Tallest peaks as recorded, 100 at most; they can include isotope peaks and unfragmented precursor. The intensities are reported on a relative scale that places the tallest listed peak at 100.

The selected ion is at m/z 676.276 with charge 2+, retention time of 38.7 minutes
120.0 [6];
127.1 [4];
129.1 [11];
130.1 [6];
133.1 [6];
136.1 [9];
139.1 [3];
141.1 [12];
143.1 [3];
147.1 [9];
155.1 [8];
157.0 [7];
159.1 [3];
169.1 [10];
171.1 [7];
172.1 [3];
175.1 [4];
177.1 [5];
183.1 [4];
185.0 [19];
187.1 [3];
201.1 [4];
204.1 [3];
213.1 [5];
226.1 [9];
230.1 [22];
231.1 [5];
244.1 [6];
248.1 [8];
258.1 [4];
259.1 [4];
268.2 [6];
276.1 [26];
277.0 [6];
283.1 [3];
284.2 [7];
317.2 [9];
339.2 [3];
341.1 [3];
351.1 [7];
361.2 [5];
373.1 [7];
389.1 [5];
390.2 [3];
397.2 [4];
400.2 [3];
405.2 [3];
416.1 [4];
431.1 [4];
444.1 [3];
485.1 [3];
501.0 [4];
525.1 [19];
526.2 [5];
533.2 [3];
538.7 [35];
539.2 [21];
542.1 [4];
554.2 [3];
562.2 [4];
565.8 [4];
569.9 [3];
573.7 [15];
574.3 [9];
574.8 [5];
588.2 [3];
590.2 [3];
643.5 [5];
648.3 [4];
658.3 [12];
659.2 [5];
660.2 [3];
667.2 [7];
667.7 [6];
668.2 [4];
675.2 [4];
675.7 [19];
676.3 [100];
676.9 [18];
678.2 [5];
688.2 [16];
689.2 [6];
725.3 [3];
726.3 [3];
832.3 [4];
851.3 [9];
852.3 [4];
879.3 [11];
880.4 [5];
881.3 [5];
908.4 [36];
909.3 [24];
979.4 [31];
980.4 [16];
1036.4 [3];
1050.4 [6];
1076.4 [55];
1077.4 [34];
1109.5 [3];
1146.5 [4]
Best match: C(cam)DPAGYYC(pam)GFK
Reliability: favoured
Precursor neutral mass: 1350.537 Da
Labelled peaks: 147.1 = y1 +K, 351.1 = y3 +GF, 525.1 = y4 +C(pam), 688.2 = y5 +Y, 851.3 = y6 +Y, 908.4 = y7 +G, 979.4 = y8 +A, 1076.4 = y9 +P, 538.7 = y9^2+, 276.1 = b2 +C(cam)D, 373.1 = b3 +P, 444.1 = b4 +A, 501.0 = b5 +G, 129.1 = y1-H2O, 258.1 = b2-H2O, 259.1 = b2-NH3, 133.1 = a1, 248.1 = a2, 416.1 = a4, 667.2 = precursor-H2O^2+, 120.0 = immonium F, 136.1 = immonium Y, 526.2 = y4 isotope, 689.2 = y5 isotope, 852.3 = y6 isotope, 909.3 = y7 isotope, 980.4 = y8 isotope, 1077.4 = y9 isotope

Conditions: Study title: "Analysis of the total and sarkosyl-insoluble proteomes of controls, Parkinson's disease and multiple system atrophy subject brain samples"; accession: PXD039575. The origin of the sample is Homo sapiens. Sample details: material: post-mortem brain tissue. The protein sample was treated with trypsin for digestion. Acquisition details: instrument Orbitrap Fusion Lumos, fragmentation HCD. Fragment tolerance: 0.5 m/z.